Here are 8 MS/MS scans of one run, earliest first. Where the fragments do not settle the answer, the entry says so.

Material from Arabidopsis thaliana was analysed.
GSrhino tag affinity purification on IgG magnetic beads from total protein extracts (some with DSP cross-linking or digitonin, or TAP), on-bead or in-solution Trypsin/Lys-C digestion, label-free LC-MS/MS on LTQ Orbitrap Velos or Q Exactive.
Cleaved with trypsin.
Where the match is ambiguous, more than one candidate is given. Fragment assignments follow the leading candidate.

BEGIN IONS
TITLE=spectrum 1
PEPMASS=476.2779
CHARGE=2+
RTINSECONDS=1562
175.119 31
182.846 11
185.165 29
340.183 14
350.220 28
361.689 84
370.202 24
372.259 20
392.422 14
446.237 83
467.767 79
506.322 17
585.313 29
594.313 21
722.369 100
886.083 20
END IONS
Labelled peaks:
y6-NH3	722.369
y6-NH3 2+	361.689
y4	446.237
prec-NH3 2+	467.767
y1	175.119
a2	185.165
y5-NH3	585.313
b3	350.220
y6 2+	370.202
b4	506.322
Proposed sequence: VIHRPSSR
Posterior probability: 0.80

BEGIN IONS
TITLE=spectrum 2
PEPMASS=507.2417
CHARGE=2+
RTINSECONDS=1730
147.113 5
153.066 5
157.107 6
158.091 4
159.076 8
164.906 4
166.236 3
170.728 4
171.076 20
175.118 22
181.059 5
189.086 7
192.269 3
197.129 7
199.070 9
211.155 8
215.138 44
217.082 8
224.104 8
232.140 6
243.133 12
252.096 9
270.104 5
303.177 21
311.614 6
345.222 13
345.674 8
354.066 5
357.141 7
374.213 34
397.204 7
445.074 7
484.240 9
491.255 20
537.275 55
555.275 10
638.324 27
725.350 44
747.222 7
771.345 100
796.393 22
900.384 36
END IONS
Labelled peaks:
y5	537.275
y7	725.350
y4	374.213
y6	638.324
y8	796.393
y1	175.118
y3	303.177
b2-H2O	199.070
b2	217.082
int(SA)	159.076
a2	189.086
b4-H2O	357.141
y2	232.140
y1-H2O	157.107
b3-H2O	270.104
y1-NH3	158.091
Proposed sequence: ESASTYAAGR picked at isotope +1
Posterior probability: 0.90

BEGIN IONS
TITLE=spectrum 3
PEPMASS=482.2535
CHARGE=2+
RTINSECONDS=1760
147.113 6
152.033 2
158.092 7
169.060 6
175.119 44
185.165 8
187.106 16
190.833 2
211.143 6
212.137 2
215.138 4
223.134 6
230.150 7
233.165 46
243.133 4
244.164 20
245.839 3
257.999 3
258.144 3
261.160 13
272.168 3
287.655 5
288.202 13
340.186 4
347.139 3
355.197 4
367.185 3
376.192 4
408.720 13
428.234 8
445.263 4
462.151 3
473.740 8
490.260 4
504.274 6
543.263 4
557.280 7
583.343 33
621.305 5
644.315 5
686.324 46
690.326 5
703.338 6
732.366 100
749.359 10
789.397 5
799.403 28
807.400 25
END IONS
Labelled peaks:
y5-NH3	686.324
a2	233.165
y1	175.119
y6-NH3	799.403
b2	261.160
y2	288.202
y6 2+	408.720
prec-NH3 2+	473.740
y1-NH3	158.092
b6	789.397
b3	376.192
Proposed sequence: FIDHYLR
Posterior probability: 0.30

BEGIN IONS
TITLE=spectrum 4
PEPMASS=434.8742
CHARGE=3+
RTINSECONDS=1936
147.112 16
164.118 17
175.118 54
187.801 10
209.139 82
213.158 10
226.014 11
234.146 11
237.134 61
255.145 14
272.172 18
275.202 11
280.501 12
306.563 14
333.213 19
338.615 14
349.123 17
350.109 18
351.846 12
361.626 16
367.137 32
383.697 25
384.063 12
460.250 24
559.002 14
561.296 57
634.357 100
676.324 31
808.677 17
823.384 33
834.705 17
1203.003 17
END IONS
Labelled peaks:
y5	561.296
y1	175.118
y7	823.384
int(DNH)	367.137
y6	676.324
y4	460.250
y2	272.172
y2-NH3	255.145
Proposed sequence: LDNHFDTSTPR
Posterior probability: 0.98

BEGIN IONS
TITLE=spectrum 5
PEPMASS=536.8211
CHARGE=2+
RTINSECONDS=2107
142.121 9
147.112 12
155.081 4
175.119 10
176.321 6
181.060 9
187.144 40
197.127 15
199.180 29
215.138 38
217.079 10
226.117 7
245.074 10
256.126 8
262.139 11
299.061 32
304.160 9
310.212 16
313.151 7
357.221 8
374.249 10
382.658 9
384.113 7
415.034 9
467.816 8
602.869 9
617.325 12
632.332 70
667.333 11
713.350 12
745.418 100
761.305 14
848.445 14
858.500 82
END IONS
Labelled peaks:
y6	745.418
y7	858.500
y5	632.332
a2	187.144
b2	215.138
b3-H2O	310.212
b2-H2O	197.127
y1	147.112
y3	374.249
y3-NH3	357.221
Proposed sequence: LTIIEEARK
Posterior probability: 0.90

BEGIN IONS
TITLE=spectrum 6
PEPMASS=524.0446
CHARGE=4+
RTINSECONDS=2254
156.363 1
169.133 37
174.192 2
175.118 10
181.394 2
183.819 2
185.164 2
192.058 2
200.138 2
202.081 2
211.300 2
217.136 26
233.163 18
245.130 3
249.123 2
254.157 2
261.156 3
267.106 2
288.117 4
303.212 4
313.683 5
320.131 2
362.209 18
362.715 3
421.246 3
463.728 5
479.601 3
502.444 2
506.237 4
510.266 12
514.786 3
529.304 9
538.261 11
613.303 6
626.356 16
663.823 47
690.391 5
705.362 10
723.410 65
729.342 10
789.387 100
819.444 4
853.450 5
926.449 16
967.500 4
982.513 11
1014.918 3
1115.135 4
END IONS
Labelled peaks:
y6	723.410
a2	233.163
y6 2+	362.209
y5	626.356
y1	175.118
y4	529.304
b10-NH3 2+	613.303
int(PRPPLE)	690.391
y5 2+	313.683
b7-H2O	819.444
y2	303.212
b2	261.156
Proposed sequence: LFEPRPPLEYKPPPEKR
Posterior probability: 0.90

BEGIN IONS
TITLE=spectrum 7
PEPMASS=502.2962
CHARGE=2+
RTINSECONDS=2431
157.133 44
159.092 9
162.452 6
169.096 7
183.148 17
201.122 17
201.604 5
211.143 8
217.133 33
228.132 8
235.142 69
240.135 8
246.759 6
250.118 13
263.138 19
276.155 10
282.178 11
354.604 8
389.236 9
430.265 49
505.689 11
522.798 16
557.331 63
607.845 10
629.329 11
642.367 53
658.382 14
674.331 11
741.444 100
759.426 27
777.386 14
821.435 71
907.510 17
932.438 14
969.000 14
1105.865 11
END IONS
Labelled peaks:
y7	741.444
a2	235.142
y5	557.331
b2	263.138
int(LAP)	282.178
y2	276.155
y3	389.236
int(APA)	240.135
Proposed sequence: YVLAPALEK
Posterior probability: 0.55

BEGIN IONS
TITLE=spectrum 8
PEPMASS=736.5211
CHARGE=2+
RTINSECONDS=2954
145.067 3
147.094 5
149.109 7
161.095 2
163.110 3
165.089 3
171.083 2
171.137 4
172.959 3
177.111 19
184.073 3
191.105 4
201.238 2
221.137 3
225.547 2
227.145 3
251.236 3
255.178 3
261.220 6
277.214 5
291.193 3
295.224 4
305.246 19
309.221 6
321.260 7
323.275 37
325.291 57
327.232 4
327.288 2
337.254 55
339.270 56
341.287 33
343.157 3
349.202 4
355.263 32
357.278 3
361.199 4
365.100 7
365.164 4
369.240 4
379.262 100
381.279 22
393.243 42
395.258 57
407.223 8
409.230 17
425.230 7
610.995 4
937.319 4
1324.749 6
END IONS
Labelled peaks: none
Proposed sequence: no confident match